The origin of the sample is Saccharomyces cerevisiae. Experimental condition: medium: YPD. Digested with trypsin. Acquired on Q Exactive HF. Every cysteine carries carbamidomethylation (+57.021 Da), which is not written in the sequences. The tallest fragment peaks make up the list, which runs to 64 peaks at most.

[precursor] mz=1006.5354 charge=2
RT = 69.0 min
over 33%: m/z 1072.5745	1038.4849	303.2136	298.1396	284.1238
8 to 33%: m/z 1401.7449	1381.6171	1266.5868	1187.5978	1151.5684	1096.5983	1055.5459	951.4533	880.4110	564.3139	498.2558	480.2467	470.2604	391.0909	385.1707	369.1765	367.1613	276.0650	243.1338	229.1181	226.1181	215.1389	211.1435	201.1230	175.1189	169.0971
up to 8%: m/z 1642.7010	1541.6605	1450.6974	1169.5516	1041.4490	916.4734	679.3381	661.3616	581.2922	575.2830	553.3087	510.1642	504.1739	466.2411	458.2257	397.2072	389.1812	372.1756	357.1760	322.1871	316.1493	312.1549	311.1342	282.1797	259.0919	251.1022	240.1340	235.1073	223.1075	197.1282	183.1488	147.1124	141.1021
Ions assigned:
175.1189 y1
183.1488 a2
211.1435 b2
282.1797 b3
284.1238 PAD internal
303.2136 y2
385.1707 PADT internal
397.2072 b4
470.2604 a5
480.2467 b5-H2O
498.2558 b5
661.3616 y6
1055.5459 y10-NH3
1072.5745 y10
1187.5978 y11
Proposed peptide: LPADTITLDPNSIGSVDKR
Reliability: near certain, 99%
Molecular formula: C86H146N24O31 | Calculated monoisotopic mass: 2011.0586 Da | Precursor error: -1.2 ppm | Matched intensity: 39% | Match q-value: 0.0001